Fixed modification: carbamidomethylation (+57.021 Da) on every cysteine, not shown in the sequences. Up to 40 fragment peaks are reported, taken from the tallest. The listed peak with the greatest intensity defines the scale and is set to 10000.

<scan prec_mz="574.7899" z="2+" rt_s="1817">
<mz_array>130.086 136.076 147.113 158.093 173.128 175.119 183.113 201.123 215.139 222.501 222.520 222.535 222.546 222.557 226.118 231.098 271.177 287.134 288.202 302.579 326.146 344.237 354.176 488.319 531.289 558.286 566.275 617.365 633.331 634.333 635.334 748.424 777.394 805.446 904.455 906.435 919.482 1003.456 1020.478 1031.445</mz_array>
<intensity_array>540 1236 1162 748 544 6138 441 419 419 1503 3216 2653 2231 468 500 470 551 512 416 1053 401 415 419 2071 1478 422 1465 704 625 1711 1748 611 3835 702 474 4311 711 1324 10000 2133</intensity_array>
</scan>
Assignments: 175.119 y1, 288.202 y2, 488.319 y4, 617.365 y5, 777.394 y6, 906.435 y7, 1020.478 y8, 158.093 y1-NH3, 271.177 y2-NH3, 1003.456 y8-NH3, 226.118 b2-NH3, 354.176 b3-H2O, 566.275 parent-NH3 2+, 173.128 internal-SI-CO, 183.113 internal-SI-H2O, 201.123 internal-SI
Peptide candidates: {"KNECESIIR": 0.99}
Mods: only the fixed ones
Formula: C46H81N15O17S
Calculated monoisotopic mass: 1147.5656 Da
Precursor error: -0.3 ppm
Intensity explained: 56%
Backbone bonds with an ion: 7 of 8
Species: Cajanus cajan
Observed mass: 1147.565 Da

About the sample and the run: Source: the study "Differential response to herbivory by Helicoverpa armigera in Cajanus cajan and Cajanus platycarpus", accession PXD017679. The sample is from Cajanus cajan. Recorded for this sample: material: leaf. Proteins were digested with trypsin. Recorded on Q Exactive HF.